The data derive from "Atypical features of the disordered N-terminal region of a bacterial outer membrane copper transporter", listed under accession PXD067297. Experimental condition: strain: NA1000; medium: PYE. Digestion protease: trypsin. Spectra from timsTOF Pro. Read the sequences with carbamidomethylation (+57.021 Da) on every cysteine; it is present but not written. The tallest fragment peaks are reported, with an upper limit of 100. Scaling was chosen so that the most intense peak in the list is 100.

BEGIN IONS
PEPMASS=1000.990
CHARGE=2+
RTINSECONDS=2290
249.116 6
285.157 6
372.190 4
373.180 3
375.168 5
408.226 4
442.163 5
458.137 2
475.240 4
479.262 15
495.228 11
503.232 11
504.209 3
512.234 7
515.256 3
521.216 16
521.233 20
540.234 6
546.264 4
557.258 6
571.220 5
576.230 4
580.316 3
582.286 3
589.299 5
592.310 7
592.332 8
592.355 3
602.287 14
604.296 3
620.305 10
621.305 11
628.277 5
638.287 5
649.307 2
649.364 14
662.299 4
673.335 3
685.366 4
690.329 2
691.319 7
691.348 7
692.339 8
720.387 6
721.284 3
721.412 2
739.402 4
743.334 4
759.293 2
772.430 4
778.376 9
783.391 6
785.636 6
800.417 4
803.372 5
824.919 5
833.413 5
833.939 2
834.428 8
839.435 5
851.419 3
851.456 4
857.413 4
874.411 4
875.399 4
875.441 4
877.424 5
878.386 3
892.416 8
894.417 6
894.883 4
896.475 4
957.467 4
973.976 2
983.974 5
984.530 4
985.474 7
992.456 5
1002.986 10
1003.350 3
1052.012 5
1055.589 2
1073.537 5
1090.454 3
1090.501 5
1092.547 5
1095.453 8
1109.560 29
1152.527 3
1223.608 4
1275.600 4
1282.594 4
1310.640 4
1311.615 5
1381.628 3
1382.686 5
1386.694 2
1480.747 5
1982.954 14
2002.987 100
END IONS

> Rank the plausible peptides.
TFSGQVASNPYEAGLAFNK, probability 99%

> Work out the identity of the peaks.
408.226 (y3); 479.262 (y4); 592.355 (y5); 649.364 (y6); 1109.560 (y10); 1223.608 (y11); 1310.640 (y12); 1480.747 (y14); 833.413 (y16(2+)); 521.233 (b5); 620.305 (b6); 691.348 (b7); 778.376 (b8); 892.416 (b9); 1152.527 (b11); 1092.547 (y10-17); 375.168 (b4-18); 503.232 (b5-18); 504.209 (b5-17); 602.287 (b6-18); 673.335 (b7-18); 874.411 (b9-18); 875.399 (b9-17); 592.310 (a6); 285.157 (int(GQV)); 372.190 (int(SGQV))

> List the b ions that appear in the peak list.
b5, b6, b7, b8, b9 and b11.

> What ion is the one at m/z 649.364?
The ion y6 gives the peak at m/z 649.364; it corresponds to the last 6 residues (GLAFNK), charge 1+.